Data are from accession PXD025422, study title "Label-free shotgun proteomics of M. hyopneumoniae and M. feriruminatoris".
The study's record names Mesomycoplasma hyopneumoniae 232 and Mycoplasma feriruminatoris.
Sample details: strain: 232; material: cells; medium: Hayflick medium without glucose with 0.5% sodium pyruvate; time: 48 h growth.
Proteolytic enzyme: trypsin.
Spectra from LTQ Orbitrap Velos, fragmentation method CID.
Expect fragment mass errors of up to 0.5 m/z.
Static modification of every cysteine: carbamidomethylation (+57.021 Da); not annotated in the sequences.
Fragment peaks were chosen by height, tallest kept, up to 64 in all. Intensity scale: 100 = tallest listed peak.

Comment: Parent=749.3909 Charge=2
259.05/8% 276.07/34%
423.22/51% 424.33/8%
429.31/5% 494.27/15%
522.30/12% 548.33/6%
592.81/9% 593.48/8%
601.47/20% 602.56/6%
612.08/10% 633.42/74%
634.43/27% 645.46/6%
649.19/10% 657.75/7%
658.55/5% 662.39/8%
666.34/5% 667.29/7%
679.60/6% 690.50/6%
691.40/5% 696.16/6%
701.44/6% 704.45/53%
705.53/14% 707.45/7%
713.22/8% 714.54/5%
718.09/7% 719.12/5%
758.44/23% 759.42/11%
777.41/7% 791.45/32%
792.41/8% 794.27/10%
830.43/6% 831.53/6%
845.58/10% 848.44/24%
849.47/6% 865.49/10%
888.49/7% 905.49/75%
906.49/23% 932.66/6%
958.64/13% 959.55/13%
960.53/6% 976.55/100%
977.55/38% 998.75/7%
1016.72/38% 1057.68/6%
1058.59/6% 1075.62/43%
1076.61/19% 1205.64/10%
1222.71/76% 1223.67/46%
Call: FQFVANSAPIFEK
Certainty: 99%
Could also be: nothing close
Mods: none
Formula: C72H104N16O19
Calculated monoisotopic mass: 1496.7664 Da
Source protein: Oligopeptidase F (pepF, Q600D5)
Precursor neutral mass: 1496.767 Da
Specificity: one end was not made by the enzyme
Order not fixed by the main ion series: F1-Q2, P9-K13
Peak annotations:
259.05/8%[b_2-NH3] 276.07/34%[y_2 or b_2]
423.22/51%[y_3 or b_3] 424.33/8%[?]
429.31/5%[?] 494.27/15%[a_4]
522.30/12%[b_4] 548.33/6%[?]
592.81/9%[?] 593.48/8%[b_5]
601.47/20%[?] 602.56/6%[?]
612.08/10%[y_11^2] 633.42/74%[y_5]
634.43/27%[y_5 isotope] 645.46/6%[?]
649.19/10%[?] 657.75/7%[?]
658.55/5%[?] 662.39/8%[?]
666.34/5%[?] 667.29/7%[?]
679.60/6%[?] 690.50/6%[b_6-NH3]
691.40/5%[?] 696.16/6%[?]
701.44/6%[?] 704.45/53%[y_6]
705.53/14%[y_6 isotope] 707.45/7%[b_6]
713.22/8%[?] 714.54/5%[?]
718.09/7%[?] 719.12/5%[?]
758.44/23%[?] 759.42/11%[?]
777.41/7%[b_7-NH3] 791.45/32%[y_7]
792.41/8%[y_7 isotope] 794.27/10%[?]
830.43/6%[?] 831.53/6%[?]
845.58/10%[?] 848.44/24%[b_8-NH3]
849.47/6%[b_8-NH3 isotope] 865.49/10%[b_8]
888.49/7%[y_8-NH3] 905.49/75%[y_8]
906.49/23%[y_8 isotope] 932.66/6%[?]
958.64/13%[?] 959.55/13%[y_9-NH3]
960.53/6%[y_9-NH3 isotope] 976.55/100%[y_9]
977.55/38%[y_9 isotope] 998.75/7%[?]
1016.72/38%[?] 1057.68/6%[?]
1058.59/6%[?] 1075.62/43%[y_10]
1076.61/19%[y_10 isotope] 1205.64/10%[b_11-NH3 or y_11-NH3]
1222.71/76%[y_11] 1223.67/46%[y_11 isotope]